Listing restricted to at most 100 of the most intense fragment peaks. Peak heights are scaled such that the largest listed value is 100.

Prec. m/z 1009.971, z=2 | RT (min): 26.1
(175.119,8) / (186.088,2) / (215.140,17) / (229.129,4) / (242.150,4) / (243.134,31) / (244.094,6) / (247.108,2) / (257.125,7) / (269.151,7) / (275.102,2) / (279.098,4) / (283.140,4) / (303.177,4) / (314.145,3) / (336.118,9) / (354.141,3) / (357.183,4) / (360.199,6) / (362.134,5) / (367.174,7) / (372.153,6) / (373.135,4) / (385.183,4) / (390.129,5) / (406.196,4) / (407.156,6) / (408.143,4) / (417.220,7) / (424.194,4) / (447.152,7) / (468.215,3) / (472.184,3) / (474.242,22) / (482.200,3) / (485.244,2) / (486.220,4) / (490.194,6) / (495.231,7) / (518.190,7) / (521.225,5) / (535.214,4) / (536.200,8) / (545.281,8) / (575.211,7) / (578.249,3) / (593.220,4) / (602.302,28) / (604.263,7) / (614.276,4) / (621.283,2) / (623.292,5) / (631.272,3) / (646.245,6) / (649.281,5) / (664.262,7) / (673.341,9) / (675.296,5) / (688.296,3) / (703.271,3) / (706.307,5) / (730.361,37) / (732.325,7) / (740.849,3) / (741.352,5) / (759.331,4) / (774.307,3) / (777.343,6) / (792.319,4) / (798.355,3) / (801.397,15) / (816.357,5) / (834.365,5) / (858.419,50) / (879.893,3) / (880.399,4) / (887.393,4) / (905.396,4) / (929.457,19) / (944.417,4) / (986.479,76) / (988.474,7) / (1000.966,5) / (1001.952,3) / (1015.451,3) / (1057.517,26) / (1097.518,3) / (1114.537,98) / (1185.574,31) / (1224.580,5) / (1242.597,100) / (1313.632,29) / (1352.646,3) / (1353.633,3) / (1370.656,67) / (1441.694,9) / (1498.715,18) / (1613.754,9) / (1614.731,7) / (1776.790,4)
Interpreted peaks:
- y1, 175.119
- internal-GAG, 186.088
- a2, 215.140
- y2-NH3, 229.129
- b2, 243.134
- internal-DGA, 244.094
- internal-GAGA, 257.125
- internal-YD, 279.098
- y3, 303.177
- internal-YDG, 336.118
- y4, 360.199
- internal-EYD-H2O, 390.129
- b3, 406.196
- internal-YDGA, 407.156
- internal-EYD, 408.143
- y5, 417.220
- y6, 474.242
- b4, 521.225
- y7, 545.281
- b5, 578.249
- y8, 602.302
- b6-H2O, 631.272
- b6, 649.281
- y9, 673.341
- b7-H2O, 688.296
- b7, 706.307
- y10, 730.361
- y22-NH3++, 741.352
- b8-H2O, 759.331
- b8, 777.343
- y11, 801.397
- b9-H2O, 816.357
- b9, 834.365
- y12, 858.419
- y24-H2O++, 879.893
- y24-NH3++, 880.399
- b10-H2O, 887.393
- b10, 905.396
- y13, 929.457
- b11-H2O, 944.417
- y14, 986.479
- parent-H2O++, 1000.966
- b12-H2O, 1015.451
- y15, 1057.517
- y16-NH3, 1097.518
- y16, 1114.537
- y17, 1185.574
- y18, 1242.597
- y19, 1313.632
- y20-NH3, 1353.633
- y20, 1370.656
- y21, 1441.694
- y22, 1498.715
- y23, 1613.754
- y24, 1776.790
What it could be:
1. IEYDGAGAGAGAGAGAGAGAGGGGAR (prob. 0.99)
PTMs: none | Calculated mass: 2017.9202 Da | Intensity explained: 80% | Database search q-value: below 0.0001 | Neutral mass: 2017.927 Da | Order not shown by the fragments: I1-E2, G24-A25

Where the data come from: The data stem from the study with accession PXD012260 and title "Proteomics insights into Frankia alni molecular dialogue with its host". Sampled organism(s): Frankia alni ACN14a. Sample conditions: strain: ACN14a. Digestion of the proteins employed trypsin. Acquisition instrument: Q Exactive.